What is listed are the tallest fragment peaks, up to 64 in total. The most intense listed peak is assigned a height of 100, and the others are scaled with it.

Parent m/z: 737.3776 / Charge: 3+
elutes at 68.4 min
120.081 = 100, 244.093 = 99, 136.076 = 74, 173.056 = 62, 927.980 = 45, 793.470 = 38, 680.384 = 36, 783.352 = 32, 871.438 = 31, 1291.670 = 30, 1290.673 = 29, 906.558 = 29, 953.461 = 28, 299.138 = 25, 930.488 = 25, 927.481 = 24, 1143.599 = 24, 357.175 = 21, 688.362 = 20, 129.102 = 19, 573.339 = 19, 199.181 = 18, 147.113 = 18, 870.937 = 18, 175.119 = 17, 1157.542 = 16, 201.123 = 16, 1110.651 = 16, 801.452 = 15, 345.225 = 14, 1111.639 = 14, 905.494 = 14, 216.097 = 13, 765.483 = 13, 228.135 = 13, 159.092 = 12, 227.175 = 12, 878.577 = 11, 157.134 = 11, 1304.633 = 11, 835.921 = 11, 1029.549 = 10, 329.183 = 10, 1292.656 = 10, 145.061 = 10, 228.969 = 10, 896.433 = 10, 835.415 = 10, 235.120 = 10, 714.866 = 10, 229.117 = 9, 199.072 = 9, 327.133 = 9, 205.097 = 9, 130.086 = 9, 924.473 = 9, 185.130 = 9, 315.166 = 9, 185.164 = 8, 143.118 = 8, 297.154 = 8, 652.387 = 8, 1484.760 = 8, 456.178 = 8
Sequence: no reliable match
Observed mass: 2209.111 Da

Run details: Experimental condition: organism: Metallosphaera javensis; material: whole cells; treatment: none (host monoculture). Protease used: trypsin. The instrument was Orbitrap Exploris 480, and the fragmentation method was HCD.